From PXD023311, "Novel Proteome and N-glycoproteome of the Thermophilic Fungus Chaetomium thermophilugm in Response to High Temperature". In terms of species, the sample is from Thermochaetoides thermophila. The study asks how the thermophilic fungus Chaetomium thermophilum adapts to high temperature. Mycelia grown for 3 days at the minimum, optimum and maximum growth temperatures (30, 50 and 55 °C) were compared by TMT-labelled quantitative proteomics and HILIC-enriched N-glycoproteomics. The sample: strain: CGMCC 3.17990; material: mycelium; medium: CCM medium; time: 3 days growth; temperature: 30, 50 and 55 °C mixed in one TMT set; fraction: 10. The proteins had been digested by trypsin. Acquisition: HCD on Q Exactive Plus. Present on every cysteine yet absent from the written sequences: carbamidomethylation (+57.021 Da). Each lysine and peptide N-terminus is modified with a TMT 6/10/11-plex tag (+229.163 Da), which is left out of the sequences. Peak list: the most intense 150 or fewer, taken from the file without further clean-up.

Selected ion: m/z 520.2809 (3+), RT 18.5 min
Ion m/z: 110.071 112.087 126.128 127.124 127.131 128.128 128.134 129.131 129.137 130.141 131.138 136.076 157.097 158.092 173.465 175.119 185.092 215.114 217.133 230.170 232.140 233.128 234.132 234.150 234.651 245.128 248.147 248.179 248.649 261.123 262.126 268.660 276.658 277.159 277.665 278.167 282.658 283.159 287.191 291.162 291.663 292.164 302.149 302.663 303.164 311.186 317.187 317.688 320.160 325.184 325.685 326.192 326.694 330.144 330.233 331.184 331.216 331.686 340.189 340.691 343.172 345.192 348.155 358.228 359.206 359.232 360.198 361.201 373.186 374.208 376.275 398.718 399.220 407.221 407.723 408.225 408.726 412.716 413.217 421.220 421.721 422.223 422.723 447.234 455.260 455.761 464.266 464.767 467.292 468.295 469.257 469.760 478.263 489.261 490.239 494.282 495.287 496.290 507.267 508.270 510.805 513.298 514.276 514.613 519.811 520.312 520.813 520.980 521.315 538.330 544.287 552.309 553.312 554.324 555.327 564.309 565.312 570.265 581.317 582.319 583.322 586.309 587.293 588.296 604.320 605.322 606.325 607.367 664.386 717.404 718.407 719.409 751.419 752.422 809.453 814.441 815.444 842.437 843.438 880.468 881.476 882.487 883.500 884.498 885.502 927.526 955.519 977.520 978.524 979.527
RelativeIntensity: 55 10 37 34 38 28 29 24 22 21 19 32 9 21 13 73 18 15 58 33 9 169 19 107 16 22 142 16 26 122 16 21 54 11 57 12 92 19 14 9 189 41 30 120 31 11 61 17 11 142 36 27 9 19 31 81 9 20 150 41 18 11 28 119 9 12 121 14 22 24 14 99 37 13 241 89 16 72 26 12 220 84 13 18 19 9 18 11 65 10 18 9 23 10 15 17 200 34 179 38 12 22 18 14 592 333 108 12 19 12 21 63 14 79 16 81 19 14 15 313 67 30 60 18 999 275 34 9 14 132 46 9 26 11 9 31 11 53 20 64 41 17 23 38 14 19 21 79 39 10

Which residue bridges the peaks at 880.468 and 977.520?
Subtraction gives 97.052, which matches the residue mass of proline (P) (97.053).

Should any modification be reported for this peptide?
No, none.

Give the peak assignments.
- y6, 604.320
- b4, 582.319
- y6 M+1, 605.322
- b6^2+, 421.721
- b3, 495.287
- b4^2+, 291.663
- y5, 507.267
- int PY-CO, 233.128
- b5^2+, 340.189
- b3^2+, 248.147
- y7, 717.404
- int PY, 261.123
- y4, 360.198
- y6^2+, 302.663
- b2, 358.228
- b4-H2O^2+, 282.658
- b6^2+ M+1, 422.223
- b4-H2O, 564.309
- b5-H2O^2+, 331.184
- y9, 977.520
- a4, 554.324
- y1, 175.119
- b6-H2O^2+, 412.716
- b4 M+1, 583.322
- a3, 467.292
- y8, 880.468
- y6-NH3, 587.293
- int PF-CO, 217.133
- imm. H, 110.071
- b6, 842.437
- y7 M+1, 718.407
- b5^2+ M+1, 340.691
- b4^2+ M+1, 292.164
- y8 M+1, 881.476
- y9 M+1, 978.524
- tag reporter, 127.131
- y5 M+1, 508.270
- tag reporter, 126.128
- y6 M+2, 606.325
- tag reporter, 127.124
- b3 M+1, 496.290
- whole tag, 230.170
- imm. Y, 136.076
- a2, 330.233
- a6, 814.441
- y6^2+ M+1, 303.164
- int PFG, 302.149
- tag reporter, 128.134
- int SPY, 348.155
- tag reporter, 128.128
- b3^2+ M+1, 248.649
- b6-H2O^2+ M+1, 413.217
- tag reporter, 129.131
- int PYL, 374.208
- b7^2+, 478.263
- tag reporter, 129.137
- int PFGA, 373.186
- int PF, 245.128
- tag reporter, 130.141
- b7, 955.519
- y1-NH3, 158.092
- b6 M+1, 843.438
- b5-H2O^2+ M+1, 331.686
- a7, 927.526
- int PY-CO M+1, 234.132
- b4-H2O M+1, 565.312
- tag reporter, 131.138
- b4-H2O^2+ M+1, 283.159
- int SPY-H2O, 330.144
- prec-H2O^3+, 514.276
- y6-NH3 M+1, 588.296
- int SP, 185.092
- y4-NH3, 343.172
- b7-H2O^2+, 469.257
- y8 M+2, 882.487
- a4 M+1, 555.327
- int PY M+1, 262.126
- y5-NH3, 490.239
- y2-NH3, 215.114
- b1, 287.191
- y4 M+1, 361.201
- prec-H2O^3+ M+1, 514.613
- b6^2+ M+2, 422.723
- b2 M+1, 359.232
- a6 M+1, 815.444
- a3 M+1, 468.295
- y9 M+2, 979.527
- y9^2+, 489.261
- imm. R-NH3, 112.087
- y2, 232.140
- y7^2+, 359.206
- y7 M+2, 719.409
- int SP-CO, 157.097
- b7-H2O^2+ M+1, 469.760

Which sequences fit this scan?
GAHSPYLPFGAGR (very high, 99%)

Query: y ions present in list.
y1, y2, y4, y5, y6, y7, y8 and y9.

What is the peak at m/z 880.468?
m/z 880.468 = y8; the last 8 residues (YLPFGAGR), charge 1+.